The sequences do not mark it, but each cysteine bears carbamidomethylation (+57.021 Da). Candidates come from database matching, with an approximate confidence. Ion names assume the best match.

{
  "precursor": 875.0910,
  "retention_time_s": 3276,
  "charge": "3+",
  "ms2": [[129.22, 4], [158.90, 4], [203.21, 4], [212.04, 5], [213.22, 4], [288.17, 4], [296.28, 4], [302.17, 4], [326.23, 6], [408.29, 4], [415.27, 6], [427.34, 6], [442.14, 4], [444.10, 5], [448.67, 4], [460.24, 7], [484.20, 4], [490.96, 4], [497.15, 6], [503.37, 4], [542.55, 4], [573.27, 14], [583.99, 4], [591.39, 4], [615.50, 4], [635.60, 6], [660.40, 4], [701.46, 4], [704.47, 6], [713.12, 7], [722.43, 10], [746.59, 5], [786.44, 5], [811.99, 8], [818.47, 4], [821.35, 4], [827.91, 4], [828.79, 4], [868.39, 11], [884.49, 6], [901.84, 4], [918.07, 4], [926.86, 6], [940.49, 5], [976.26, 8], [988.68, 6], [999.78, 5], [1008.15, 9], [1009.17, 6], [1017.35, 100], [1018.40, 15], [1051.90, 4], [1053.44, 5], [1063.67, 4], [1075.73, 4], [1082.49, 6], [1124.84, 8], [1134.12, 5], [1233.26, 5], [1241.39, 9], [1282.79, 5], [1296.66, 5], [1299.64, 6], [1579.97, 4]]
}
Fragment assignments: [(158.90, "b2"), (212.04, "b3-18"), (302.17, "y3-17"), (442.14, "b5-18"), (460.24, "b5"), (573.27, "b6-18"), (591.39, "b6"), (615.50, "b13^2"), (722.43, "y21^3"), (746.59, "y14^2"), (1008.15, "y20-18^2"), (1017.35, "y20^2"), (1053.44, "y10"), (1082.49, "y21^2"), (1233.26, "y24^2")]
Suggested sequence: ASAETMPGSNVSPEVLGAVQNQHSGR (prob. 60%) or other (prob. 40%)
Measured neutral mass: 2622.251 Da

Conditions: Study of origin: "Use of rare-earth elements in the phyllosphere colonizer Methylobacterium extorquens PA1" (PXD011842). Taxonomy: Methylorubrum extorquens PA1. Cells lysed in 8 M urea by sonication, reduced with TCEP, alkylated with iodoacetamide, trypsin-digested, C18-desalted; nanoLC on a 50 cm EASY-Spray C18 column, Orbitrap Fusion DDA top-speed with HCD and ion-trap MS2. Recorded for this sample: strain: PA1; material: bacterial cells; setting: in planta (Arabidopsis thaliana phyllosphere). For digestion, trypsin was used. Instrument: Orbitrap Fusion (fragmentation by HCD). Low-resolution MS/MS; allow 0.5 m/z on fragment masses.